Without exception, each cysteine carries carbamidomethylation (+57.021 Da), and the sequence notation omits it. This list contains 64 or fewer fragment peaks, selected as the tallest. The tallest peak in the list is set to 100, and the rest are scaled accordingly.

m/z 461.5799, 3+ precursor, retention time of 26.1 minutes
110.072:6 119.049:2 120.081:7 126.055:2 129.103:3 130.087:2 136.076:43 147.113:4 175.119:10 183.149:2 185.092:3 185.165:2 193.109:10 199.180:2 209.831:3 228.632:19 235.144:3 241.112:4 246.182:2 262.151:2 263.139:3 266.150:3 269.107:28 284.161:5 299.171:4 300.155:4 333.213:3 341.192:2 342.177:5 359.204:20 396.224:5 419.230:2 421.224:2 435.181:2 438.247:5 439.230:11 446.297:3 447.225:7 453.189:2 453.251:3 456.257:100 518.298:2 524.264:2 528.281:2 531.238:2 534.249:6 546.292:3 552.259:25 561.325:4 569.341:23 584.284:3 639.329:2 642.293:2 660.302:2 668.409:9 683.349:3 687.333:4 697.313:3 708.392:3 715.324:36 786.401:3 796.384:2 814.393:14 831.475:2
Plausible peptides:
1. HMPSVYVLPPSR - 99%
PTMs: none
Theoretical neutral mass: 1381.7176 Da
Precursor mass error: +0.2 ppm
Intensity explained: 82%
Precursor neutral mass: 1381.718 Da
Residues whose order the peaks leave open: H1-M2, P3-S4
Assignments:
y4 456.257
imm(Y) 136.076
b6 715.324
b2 269.107
b5 552.259
y5 569.341
y3 359.204
y4 2+ 228.632
b7 814.393
y4-NH3 439.230
y1 175.119
y6 668.409
int. PSVY 447.225
b5-H2O 534.249
imm(H) 110.072
y4-H2O 438.247
int. PSV 284.161
y3-NH3 342.177
a2 241.112
a6 687.333
int. VY-CO 235.144
int. PSV-H2O 266.150
a7 786.401
int. VY 263.139
int. PS 185.092
int. PSVYV 546.292
b6-H2O 697.313
a5 524.264
b4 453.189
b4-H2O 435.181
y7 831.475
y3-H2O 341.192
y2 262.151
b7-H2O 796.384

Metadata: Sample organism: Ursus arctos arctos. The sample: material: blood plasma (EDTA); extract: 50K MWCO filter permeate. Digestion enzyme: trypsin. Spectra were recorded on Q Exactive HF using HCD fragmentation.